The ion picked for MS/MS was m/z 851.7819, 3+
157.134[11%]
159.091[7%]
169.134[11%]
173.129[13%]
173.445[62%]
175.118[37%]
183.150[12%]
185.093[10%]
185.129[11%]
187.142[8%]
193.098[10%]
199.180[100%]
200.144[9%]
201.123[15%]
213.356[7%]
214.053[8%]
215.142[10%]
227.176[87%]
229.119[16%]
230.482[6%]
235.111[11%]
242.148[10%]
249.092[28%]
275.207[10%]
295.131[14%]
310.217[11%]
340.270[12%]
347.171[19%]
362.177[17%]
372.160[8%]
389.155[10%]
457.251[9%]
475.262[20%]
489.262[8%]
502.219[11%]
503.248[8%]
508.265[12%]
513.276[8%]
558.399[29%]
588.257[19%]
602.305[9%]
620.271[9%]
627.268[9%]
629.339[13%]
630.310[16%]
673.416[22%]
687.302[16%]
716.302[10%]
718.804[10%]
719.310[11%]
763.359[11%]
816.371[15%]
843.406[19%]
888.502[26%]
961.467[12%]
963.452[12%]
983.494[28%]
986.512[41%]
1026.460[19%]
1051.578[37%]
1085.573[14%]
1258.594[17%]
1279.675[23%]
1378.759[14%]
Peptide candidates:
  IITM[+15.9949]LPSSMNAVEVYSGAN[+0.9840]GILKK (0.90)
PTMs: oxidation on M4 and deamidation on N19
Monoisotopic mass: 2552.3230 Da
Intensity explained: 37%
Bond coverage: 10 of 23
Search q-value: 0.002
Protein: 3-hydroxyisobutyrate dehydrogenase, mitochondrial (Hibadh, Q99L13)
Protein positions: 98-121
Organism: Mus musculus
Measured neutral mass: 2552.324 Da
Order taken from the database: T3-M4, P6-A11, E13-V14, S16-A18, G20-L22
Ion assignments:
* 275.207 = y2
* 558.399 = y5
* 673.416 = y6
* 888.502 = y9
* 1051.578 = y10
* 1279.675 = y12
* 1378.759 = y13
* 983.494 = y19²⁺
* 227.176 = b2
* 475.262 = b4
* 310.217 = b3-H2O
* 457.251 = b4-H2O
* 199.180 = a2

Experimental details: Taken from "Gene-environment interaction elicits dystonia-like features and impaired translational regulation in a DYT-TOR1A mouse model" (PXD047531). Sample species: Mus musculus. The sample: material: cerebral cortex; treatment: naive (no nerve injury); fraction: 5. The sample was digested using trypsin. MS instrument: Orbitrap Fusion | fragmentation: HCD.